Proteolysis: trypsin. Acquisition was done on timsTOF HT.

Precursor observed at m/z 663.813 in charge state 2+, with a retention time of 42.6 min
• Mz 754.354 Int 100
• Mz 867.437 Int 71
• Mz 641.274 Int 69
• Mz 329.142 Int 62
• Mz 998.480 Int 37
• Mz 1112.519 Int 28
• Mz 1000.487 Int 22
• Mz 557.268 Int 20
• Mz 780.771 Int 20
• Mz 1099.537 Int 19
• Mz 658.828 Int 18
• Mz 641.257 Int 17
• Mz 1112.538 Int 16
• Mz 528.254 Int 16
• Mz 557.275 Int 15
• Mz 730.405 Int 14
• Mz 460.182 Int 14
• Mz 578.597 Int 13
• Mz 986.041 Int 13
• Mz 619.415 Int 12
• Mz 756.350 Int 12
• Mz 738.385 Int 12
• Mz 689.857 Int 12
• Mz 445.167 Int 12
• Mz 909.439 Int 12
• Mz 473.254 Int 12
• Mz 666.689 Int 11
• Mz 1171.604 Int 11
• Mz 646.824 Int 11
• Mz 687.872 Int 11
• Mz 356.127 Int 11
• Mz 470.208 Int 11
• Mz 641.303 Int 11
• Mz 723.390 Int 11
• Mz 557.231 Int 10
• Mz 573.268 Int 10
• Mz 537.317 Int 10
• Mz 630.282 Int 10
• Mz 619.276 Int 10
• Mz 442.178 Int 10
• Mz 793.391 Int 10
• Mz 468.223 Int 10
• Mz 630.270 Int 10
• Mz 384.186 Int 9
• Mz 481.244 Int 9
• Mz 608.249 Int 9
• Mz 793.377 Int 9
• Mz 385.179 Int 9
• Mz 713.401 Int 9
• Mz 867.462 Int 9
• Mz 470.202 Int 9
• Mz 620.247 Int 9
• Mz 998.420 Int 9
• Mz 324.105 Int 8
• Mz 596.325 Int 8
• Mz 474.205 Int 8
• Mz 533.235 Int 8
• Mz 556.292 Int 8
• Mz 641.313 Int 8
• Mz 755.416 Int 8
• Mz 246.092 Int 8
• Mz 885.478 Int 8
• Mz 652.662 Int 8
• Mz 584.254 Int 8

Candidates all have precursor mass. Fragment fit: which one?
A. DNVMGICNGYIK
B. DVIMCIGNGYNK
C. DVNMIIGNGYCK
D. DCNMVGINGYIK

The answer is C. b and y ions with a match: 5 for A, 2 for B, 10 for C and 0 for D.

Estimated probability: 99%
Peaks accounted for: y4 at 470.208, y5 at 584.254, y6 at 641.274, y7 at 754.354, y8 at 867.437, y9 at 998.480, y10 at 1112.519, b3 at 329.142, b4 at 460.182, b5 at 573.268, b4-H2O at 442.178, NM internal at 246.092